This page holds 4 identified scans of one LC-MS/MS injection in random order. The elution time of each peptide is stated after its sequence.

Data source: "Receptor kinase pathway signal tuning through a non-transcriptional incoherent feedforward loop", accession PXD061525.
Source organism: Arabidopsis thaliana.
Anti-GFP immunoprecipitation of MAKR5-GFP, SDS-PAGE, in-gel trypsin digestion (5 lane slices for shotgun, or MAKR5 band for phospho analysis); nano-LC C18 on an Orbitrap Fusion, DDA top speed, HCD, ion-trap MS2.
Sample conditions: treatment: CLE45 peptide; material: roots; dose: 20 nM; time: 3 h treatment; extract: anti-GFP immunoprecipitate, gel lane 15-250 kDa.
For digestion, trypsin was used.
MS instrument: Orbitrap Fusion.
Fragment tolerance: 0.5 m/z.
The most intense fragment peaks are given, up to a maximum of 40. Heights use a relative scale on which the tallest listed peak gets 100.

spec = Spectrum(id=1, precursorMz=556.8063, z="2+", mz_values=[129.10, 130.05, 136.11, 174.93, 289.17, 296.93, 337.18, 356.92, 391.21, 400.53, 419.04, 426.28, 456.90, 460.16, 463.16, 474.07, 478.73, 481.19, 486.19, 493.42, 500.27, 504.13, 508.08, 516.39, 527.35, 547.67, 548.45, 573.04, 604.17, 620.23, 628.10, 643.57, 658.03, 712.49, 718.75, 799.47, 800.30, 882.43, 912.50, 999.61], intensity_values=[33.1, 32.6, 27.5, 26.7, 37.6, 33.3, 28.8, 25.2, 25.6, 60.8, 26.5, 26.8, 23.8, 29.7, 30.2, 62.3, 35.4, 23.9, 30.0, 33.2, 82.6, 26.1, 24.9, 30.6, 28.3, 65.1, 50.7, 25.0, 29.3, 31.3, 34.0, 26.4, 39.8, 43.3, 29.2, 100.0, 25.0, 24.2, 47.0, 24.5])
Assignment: ISLSHAQSAAK
Certainty: secure
Labelled peaks:
129.10: y1-H2O
289.17: y3
356.92: y7^2+
391.21: y8-H2O^2+
400.53: y8^2+
456.90: y9^2+
500.27: y10^2+
504.13: y5
547.67: prec-H2O^2+
712.49: y7
799.47: y8
800.30: y8 M+1
912.50: y9
999.61: y10
RT (min): 28.4

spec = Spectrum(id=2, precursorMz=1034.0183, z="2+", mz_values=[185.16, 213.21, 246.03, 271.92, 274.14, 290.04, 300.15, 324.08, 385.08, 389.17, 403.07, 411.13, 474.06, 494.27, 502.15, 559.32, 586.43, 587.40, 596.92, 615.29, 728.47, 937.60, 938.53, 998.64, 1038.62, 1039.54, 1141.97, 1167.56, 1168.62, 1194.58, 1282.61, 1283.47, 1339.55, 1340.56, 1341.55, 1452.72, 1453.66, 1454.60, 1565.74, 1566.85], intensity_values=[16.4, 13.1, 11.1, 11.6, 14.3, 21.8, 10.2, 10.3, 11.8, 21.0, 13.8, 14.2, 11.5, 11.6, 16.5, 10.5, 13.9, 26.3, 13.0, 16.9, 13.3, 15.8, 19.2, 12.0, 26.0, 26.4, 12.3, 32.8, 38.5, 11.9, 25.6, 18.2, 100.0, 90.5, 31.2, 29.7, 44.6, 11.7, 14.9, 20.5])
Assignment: IVEC(cam)LIGDETGC(cam)ILFTAR
Certainty: secure
Labelled peaks:
185.16: a2
213.21: b2
246.03: y2
324.08: b3-H2O
494.27: y4
502.15: b4
615.29: b5
728.47: b6
937.60: y8
1038.62: y9
1167.56: y10
1282.61: y11
1283.47: y11 M+1
1339.55: y12
1340.56: y12 M+1
1452.72: y13
1565.74: y14
RT (min): 51.9

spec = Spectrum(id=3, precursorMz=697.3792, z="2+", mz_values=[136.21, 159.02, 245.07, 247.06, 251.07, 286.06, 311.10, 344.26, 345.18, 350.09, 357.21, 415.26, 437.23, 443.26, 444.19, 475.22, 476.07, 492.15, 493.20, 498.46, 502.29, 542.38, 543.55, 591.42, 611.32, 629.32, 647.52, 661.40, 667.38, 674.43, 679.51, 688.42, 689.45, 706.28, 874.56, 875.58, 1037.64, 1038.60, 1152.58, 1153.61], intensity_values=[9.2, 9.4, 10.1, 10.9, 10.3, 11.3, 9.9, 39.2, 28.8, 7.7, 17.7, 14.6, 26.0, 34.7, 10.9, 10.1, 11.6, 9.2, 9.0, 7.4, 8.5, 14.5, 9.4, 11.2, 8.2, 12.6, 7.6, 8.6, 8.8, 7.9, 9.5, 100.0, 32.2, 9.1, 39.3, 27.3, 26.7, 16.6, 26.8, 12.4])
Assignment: AGLDYWPFVVVK
Certainty: secure
Labelled peaks:
136.21: immonium Y
159.02: immonium W
357.21: b4
502.29: b5-H2O
591.42: y5
706.28: b6
874.56: y7
875.58: y7 M+1
1037.64: y8
1038.60: y8 M+1
1152.58: y9
1153.61: y9 M+1
RT (min): 53.0

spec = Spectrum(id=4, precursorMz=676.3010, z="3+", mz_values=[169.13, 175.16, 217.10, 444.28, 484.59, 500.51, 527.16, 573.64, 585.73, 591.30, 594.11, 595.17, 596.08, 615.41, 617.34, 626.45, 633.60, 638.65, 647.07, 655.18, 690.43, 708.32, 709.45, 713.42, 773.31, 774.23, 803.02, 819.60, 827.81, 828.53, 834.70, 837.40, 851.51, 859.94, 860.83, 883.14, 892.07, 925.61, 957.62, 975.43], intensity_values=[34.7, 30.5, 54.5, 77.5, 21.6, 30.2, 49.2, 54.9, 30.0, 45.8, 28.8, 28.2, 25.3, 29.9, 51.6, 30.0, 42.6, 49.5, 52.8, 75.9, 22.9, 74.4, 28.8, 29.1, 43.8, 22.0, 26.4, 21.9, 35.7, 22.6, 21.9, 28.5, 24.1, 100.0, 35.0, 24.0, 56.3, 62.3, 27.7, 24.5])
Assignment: IMNDKDEESKM(ox)VM(ox)PGDR
Certainty: secure
Labelled peaks:
175.16: y1
217.10: a2
444.28: y4
527.16: y9^2+
591.30: y5
638.65: y16^3+
690.43: y6
713.42: y12^2+
828.53: b7-H2O
834.70: y14^2+
837.40: y7
883.14: y15-H2O^2+
892.07: y15^2+
957.62: y16^2+
975.43: b8
RT (min): 26.7